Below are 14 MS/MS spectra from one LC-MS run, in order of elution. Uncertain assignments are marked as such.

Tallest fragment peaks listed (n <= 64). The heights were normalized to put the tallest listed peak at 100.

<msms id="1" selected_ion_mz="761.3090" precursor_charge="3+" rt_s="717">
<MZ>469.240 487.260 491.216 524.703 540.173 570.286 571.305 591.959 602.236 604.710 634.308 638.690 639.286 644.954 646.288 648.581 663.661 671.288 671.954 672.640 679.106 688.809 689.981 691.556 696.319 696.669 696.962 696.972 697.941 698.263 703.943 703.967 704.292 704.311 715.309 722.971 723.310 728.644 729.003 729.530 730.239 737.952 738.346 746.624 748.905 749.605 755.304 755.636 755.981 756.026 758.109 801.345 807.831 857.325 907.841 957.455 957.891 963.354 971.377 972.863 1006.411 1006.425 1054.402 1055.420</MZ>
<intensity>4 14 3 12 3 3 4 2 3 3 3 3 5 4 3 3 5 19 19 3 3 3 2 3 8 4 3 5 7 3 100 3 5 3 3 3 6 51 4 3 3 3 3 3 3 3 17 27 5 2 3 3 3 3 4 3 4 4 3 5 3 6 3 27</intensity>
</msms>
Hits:
* ATPAQTPRS[Phospho]EDARS[Phospho]S[Phospho]PSQR | 85%
* ATPAQTPRS[Phospho]EDARSS[Phospho]PS[Phospho]QR | 5%
The fragments leave the site open.
Marked peaks (first sequence): 469.240: b5, 487.260: y4, 524.703: y8++, 570.286: b6, 703.943: y17+++, 728.644: precursor-H3PO4+++, 730.239: y11++, 755.304: precursor-H2O+++, 755.636: precursor-NH3+++, 807.831: y13-H3PO4++, 957.891: y16-H3PO4++, 971.377: y15++, 1006.425: y17-H3PO4++, 1054.402: b18++, 1055.420: y17++

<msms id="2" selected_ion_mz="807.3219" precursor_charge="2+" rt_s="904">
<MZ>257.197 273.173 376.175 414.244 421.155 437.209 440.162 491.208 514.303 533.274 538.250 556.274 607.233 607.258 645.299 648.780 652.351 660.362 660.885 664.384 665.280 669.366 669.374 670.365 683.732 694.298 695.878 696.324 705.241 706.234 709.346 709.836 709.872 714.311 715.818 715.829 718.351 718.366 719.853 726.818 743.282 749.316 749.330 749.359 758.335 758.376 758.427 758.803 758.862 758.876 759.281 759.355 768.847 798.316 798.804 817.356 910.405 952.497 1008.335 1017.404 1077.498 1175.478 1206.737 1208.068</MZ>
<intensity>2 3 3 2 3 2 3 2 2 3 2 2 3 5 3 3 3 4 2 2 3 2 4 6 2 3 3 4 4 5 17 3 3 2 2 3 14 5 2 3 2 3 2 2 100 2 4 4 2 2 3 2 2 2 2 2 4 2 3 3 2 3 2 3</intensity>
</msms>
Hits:
* KKEQS[Phospho]EVS[Phospho]VS[Phospho]PR | 35%
Marked peaks: 257.197: b2, 421.155: y3-H2O, 514.303: b4, 538.250: y4, 607.258: y5-H3PO4, 694.298: y11-H3PO4++, 705.241: y5, 743.282: y11++, 758.335: precursor-H3PO4++, 798.316: precursor-H2O++, 798.804: precursor-NH3++, 1077.498: b9-H3PO4, 1175.478: b9

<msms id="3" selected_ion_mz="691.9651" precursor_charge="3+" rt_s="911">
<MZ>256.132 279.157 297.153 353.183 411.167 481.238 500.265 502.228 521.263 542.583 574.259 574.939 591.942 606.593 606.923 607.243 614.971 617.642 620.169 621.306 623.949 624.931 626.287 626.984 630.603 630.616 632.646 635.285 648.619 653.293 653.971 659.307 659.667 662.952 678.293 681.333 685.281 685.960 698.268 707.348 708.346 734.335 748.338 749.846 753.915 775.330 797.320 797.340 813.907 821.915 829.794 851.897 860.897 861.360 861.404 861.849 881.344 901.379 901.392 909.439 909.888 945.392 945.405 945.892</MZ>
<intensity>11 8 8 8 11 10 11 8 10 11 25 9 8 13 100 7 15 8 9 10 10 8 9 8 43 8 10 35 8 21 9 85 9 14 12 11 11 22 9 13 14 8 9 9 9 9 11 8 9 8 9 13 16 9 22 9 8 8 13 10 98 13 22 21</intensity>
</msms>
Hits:
* SPAPGAPTRS[Phospho]PST[Phospho]PAKS[Phospho]PK | 45%
* SPAPGAPTRSPS[Phospho]T[Phospho]PAKS[Phospho]PK | 15%
* SPAPGAPTRS[Phospho]PS[Phospho]TPAKS[Phospho]PK | 10%
* SPAPGAPT[Phospho]RSPST[Phospho]PAKS[Phospho]PK | 5%
The fragments leave the site open.
Marked peaks (first sequence): 256.132: b3, 353.183: b4, 411.167: y3, 481.238: b6, 606.923: y16+++, 630.603: y17+++, 635.285: b13-H3PO4++, 659.307: precursor-H3PO4+++, 662.952: y18+++, 685.960: precursor-H2O+++, 698.268: y11++, 707.348: y6, 748.338: y13-H3PO4++, 797.320: y13++, 860.897: y16-H3PO4++, 861.360: y15++, 861.404: y16-H3PO4++ M+1, 901.379: y16-NH3++, 909.888: y16++, 945.405: y17++

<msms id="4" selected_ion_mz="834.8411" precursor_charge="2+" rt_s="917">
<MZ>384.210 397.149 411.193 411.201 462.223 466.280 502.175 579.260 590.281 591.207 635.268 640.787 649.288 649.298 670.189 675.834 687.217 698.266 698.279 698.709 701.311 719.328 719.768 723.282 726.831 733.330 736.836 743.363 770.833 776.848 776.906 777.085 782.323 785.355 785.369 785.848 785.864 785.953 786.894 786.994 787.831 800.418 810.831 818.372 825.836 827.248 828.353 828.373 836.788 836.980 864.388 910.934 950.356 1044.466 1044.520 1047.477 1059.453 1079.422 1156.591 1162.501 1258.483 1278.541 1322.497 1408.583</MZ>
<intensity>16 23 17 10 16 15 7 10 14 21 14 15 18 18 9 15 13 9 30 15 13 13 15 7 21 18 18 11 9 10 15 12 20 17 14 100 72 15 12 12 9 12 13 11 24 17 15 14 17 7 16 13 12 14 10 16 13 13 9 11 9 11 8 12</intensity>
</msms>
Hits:
* SSVHTGS[Phospho]DVEQDAEK | 55%
* SSVHT[Phospho]GSDVEQDAEK | 25%
The fragments leave the site open.
Marked peaks (first sequence): 411.201: b4, 462.223: y4, 590.281: y5, 649.288: y12-H3PO4++, 698.279: y12++, 701.311: y6-H2O, 719.328: y6, 782.323: y14-H2O++, 785.848: precursor-H3PO4++, 825.836: precursor-H2O++, 950.356: b9, 1059.453: y10-H3PO4, 1079.422: b10, 1258.483: y11, 1322.497: b12

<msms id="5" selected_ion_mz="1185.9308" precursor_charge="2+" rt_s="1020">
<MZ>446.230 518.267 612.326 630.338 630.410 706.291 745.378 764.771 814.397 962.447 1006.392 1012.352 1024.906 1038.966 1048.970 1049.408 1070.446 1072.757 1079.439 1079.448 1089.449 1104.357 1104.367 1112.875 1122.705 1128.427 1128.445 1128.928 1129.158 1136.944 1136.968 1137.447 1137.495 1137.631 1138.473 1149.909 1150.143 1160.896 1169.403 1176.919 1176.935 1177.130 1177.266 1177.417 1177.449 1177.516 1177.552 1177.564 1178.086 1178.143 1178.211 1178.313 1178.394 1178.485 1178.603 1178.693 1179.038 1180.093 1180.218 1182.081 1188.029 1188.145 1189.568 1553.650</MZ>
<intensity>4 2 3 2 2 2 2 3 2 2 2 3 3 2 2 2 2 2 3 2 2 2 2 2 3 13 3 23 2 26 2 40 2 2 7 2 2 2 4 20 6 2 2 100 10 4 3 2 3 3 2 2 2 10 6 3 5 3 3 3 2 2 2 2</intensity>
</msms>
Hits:
* QRGS[Phospho]ETGS[Phospho]ETHES[Phospho]DLAPSDK | 25%
* QRGS[Phospho]ET[Phospho]GSETHES[Phospho]DLAPSDK | 15%
* QRGS[Phospho]ETGSET[Phospho]HES[Phospho]DLAPSDK | 10%
* QRGSET[Phospho]GS[Phospho]ETHES[Phospho]DLAPSDK | 5%
The fragments leave the site open.
Marked peaks (first sequence): 446.230: y4, 612.326: y6-H2O, 630.338: y6, 745.378: y7, 764.771: b13-H3PO4++, 814.397: y8-H3PO4, 1006.392: b18-H3PO4++, 1104.367: b19-NH3++, 1112.875: b19++, 1136.944: precursor-H3PO4++, 1137.447: precursor-H3PO4++ M+1, 1176.919: precursor-H2O++, 1177.417: precursor-NH3++, 1178.485: y10

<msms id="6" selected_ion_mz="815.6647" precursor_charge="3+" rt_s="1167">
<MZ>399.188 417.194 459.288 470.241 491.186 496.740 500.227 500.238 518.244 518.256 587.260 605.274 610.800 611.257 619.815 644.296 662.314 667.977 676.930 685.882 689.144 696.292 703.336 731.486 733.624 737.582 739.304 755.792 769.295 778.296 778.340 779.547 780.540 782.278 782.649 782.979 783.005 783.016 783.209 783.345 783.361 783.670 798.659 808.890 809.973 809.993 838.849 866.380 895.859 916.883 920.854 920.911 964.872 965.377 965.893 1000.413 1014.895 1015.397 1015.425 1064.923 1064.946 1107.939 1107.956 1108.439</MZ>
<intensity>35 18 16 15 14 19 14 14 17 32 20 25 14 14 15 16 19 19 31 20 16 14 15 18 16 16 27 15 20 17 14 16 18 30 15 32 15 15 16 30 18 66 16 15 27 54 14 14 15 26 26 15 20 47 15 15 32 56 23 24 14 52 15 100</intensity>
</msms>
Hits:
* TESVTSGPMSPEGS[Phospho]PS[Phospho]KS[Phospho]PSKK | 15%
* TESVTSGPMS[Phospho]PEGS[Phospho]PSKS[Phospho]PSKK | 10%
* TESVTSGPMS[Phospho]PEGS[Phospho]PS[Phospho]KSPSKK | 5%
The fragments leave the site open.
Marked peaks (first sequence): 399.188: b4-H2O, 417.194: b4, 459.288: y4, 500.238: b5-H2O, 518.244: b5, 587.260: b6-H2O, 605.274: b6, 644.296: b7-H2O, 769.295: y13-H2O++, 778.296: y13++, 783.005: precursor-H3PO4+++, 783.345: precursor-H3PO4+++ M+1, 809.993: precursor-NH3+++, 920.854: y16++, 965.893: y18-H3PO4++, 1000.413: y8-H2O, 1014.895: y18++, 1015.397: y18++ M+1, 1015.425: y19-H3PO4++, 1107.939: y20++, 1108.439: y20++ M+1

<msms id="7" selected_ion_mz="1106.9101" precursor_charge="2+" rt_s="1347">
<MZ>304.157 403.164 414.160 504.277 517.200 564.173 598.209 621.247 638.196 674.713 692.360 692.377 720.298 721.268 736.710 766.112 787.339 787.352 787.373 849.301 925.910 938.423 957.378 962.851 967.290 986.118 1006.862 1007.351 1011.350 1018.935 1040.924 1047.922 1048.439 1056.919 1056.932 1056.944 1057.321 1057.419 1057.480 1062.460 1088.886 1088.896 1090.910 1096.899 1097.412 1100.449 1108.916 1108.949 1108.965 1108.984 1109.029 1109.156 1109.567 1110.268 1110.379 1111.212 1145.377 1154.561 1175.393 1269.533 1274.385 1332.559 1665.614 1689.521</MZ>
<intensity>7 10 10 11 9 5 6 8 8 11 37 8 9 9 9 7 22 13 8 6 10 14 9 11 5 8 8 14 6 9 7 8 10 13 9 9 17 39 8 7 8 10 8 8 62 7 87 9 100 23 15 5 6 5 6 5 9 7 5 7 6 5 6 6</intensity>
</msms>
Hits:
* EDGEDENEEGTAS[Phospho]EHGGQNK as its M+1 isotope | 50%
* EDGEDENEEGT[Phospho]ASEHGGQNK as its M+1 isotope | 5%
The fragments leave the site open.
Marked peaks (first sequence): 720.298: y14-H3PO4++, 1057.419: precursor-H3PO4++, 1097.412: precursor-H2O++

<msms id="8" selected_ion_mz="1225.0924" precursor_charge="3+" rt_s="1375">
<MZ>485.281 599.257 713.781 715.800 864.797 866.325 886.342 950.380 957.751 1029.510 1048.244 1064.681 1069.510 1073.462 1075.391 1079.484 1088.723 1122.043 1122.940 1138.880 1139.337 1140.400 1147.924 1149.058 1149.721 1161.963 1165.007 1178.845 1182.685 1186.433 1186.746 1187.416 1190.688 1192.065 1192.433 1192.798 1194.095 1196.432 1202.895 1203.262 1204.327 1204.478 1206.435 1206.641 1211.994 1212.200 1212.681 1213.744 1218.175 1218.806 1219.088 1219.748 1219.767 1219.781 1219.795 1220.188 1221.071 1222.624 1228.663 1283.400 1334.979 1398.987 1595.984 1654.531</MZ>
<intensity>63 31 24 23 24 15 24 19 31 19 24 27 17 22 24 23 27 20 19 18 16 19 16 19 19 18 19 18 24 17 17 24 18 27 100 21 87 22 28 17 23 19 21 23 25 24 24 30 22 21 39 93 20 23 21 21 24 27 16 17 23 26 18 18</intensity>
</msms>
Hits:
* DLHS[Phospho]DDNEEES[Phospho]DEVEDNDNDS[Phospho]EMERPVNR | 50%
Marked peaks: 485.281: y4, 599.257: y9++, 713.781: y11++, 1186.746: y28+++, 1192.433: precursor-H3PO4+++, 1196.432: y19-H2O++, 1219.088: precursor-H2O+++, 1398.987: y22++, 1654.531: y26++

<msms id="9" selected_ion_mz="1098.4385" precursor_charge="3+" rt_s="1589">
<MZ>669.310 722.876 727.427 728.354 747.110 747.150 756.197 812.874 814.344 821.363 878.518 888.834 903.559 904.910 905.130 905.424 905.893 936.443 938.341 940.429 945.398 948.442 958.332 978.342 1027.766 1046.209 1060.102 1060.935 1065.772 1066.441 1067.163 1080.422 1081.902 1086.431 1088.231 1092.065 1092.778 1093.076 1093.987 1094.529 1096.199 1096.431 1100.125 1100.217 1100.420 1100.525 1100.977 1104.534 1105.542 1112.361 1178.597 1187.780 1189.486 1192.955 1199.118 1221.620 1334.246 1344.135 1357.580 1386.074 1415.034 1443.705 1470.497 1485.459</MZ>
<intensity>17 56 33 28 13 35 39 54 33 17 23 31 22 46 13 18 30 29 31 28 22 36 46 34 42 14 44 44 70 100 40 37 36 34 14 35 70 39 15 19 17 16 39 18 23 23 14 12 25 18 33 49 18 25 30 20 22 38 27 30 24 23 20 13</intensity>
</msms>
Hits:
* S[Phospho]HMSGS[Phospho]PGPGGSNTAPST[Phospho]PVIGGSDKPGMEEK | 15%
* S[Phospho]HMSGS[Phospho]PGPGGSNTAPS[Phospho]TPVIGGSDKPGMEEK | 10%
* SHMS[Phospho]GS[Phospho]PGPGGSNTAPST[Phospho]PVIGGSDKPGMEEK | 5%
* S[Phospho]HMS[Phospho]GSPGPGGSNTAPST[Phospho]PVIGGSDKPGMEEK | 5%
The fragments leave the site open.
Marked peaks (first sequence): 747.150: b6, 812.874: y15++, 904.910: y17++, 940.429: y18++, 1065.772: precursor-H3PO4+++, 1092.778: precursor-NH3+++, 1357.580: y27++, 1386.074: y28++, 1443.705: y14, 1485.459: b15

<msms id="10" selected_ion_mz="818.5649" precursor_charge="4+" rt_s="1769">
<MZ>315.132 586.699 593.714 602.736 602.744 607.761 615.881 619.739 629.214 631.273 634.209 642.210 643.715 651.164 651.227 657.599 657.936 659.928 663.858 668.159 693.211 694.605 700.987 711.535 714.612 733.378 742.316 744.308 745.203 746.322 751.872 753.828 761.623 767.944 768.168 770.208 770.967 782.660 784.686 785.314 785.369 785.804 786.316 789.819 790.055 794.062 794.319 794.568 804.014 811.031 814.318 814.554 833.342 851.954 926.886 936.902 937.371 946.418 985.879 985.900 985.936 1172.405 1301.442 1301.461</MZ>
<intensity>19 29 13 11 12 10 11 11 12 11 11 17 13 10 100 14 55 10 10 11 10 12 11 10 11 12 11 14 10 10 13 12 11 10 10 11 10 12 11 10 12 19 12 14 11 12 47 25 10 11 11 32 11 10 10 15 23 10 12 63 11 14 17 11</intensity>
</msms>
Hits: unassigned

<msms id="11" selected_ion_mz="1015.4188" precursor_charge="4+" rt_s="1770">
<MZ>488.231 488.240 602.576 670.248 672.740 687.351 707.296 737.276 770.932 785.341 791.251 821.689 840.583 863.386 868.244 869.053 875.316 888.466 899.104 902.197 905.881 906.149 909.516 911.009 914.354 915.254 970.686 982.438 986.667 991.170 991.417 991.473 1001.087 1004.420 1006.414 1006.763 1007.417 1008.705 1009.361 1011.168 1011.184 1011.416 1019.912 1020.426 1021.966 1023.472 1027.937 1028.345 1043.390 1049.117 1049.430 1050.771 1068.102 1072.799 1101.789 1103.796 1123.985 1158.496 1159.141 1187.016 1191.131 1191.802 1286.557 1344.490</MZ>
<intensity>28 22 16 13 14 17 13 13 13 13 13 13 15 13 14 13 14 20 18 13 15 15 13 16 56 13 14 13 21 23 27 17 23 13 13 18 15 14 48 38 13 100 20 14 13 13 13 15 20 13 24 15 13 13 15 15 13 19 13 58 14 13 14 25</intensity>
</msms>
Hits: unknown

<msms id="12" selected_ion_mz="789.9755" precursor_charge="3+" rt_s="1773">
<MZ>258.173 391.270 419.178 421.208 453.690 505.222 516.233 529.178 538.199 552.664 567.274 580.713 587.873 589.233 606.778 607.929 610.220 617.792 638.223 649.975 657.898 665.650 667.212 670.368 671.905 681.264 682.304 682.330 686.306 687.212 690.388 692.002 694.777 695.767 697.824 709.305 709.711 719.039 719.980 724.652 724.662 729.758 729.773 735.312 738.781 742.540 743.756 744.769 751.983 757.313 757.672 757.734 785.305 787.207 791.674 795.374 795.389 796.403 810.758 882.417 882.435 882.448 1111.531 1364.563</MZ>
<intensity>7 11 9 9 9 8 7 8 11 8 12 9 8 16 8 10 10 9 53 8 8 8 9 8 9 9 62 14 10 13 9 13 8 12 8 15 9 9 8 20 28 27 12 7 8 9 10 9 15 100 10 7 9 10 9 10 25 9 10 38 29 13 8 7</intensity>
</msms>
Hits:
* RTGS[Phospho]NIS[Phospho]GASS[Phospho]DISLDEQYK | 35%
* RTGS[Phospho]NIS[Phospho]GAS[Phospho]SDISLDEQYK | 30%
* RT[Phospho]GSNIS[Phospho]GASS[Phospho]DISLDEQYK | 10%
* RT[Phospho]GSNIS[Phospho]GAS[Phospho]SDISLDEQYK | 10%
The fragments leave the site open.
Marked peaks (first sequence): 421.208: y3-NH3, 567.274: y4, 580.713: b11-H3PO4++, 638.223: b12-H3PO4++, 682.304: y5, 687.212: b12++, 697.824: y13-H3PO4++, 709.305: b6, 743.756: b13++, 757.313: precursor-H3PO4+++, 795.389: y6, 882.417: y7, 1364.563: y11

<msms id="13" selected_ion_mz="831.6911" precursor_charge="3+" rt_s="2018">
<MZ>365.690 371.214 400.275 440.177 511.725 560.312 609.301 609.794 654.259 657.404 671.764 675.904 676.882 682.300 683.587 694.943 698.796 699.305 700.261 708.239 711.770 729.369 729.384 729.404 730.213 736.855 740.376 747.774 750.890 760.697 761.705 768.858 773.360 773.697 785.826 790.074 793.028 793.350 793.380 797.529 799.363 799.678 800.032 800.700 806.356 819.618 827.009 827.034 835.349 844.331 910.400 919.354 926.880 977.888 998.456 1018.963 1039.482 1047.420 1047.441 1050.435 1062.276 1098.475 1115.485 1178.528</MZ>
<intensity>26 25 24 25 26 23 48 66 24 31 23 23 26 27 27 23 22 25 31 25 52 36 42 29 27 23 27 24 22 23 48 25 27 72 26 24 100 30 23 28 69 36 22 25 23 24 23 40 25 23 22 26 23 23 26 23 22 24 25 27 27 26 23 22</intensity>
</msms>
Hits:
* NWVTRT[Phospho]PSSS[Phospho]PPIT[Phospho]PPASETK | 15%
* NWVTRT[Phospho]PS[Phospho]SSPPIT[Phospho]PPASETK | 10%
* NWVTRTPS[Phospho]SS[Phospho]PPIT[Phospho]PPASETK | 5%
* NWVTRT[Phospho]PSS[Phospho]SPPIT[Phospho]PPASETK | 5%
The fragments leave the site open.
Marked peaks (first sequence): 560.312: y11-H3PO4++, 609.301: y11++, 729.384: y7, 910.400: y8, 998.456: y18-H3PO4++, 1047.441: y18++, 1050.435: b18-NH3++

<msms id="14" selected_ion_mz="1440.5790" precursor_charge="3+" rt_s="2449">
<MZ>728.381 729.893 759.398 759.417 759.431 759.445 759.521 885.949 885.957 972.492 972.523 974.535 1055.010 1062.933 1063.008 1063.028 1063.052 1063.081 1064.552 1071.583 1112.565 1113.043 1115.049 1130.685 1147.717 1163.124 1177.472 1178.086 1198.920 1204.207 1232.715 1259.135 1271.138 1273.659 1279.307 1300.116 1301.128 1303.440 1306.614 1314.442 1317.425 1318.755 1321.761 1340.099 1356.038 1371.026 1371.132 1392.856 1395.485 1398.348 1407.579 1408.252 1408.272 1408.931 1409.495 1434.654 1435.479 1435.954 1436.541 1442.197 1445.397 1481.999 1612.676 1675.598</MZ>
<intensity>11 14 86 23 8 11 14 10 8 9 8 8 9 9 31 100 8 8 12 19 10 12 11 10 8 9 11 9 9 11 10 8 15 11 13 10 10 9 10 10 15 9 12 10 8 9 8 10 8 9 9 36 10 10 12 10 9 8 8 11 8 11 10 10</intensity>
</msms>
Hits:
* DETEYEYS[Phospho]GS[Phospho]EEEEEEVPEQEGEPSSIVNVPGESTLR as its M+1 isotope | 20%
* DET[Phospho]EYEYS[Phospho]GSEEEEEEVPEQEGEPSSIVNVPGESTLR as its M+1 isotope | 10%
* DET[Phospho]EYEYSGS[Phospho]EEEEEEVPEQEGEPSSIVNVPGESTLR as its M+1 isotope | 10%
The fragments leave the site open.
Marked peaks (first sequence): 759.398: y7, 885.949: y17++, 972.523: y9, 1063.028: y20++, 1071.583: y10, 1112.565: y21++, 1407.579: precursor-H3PO4+++

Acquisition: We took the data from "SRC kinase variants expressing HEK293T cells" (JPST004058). Organism of origin: Homo sapiens. Conditions of this sample: strain: HEK293T; material: cell lysate; extract: TiO2 phosphopeptide enrichment; genotype: GFP only (control). Digestion: trypsin.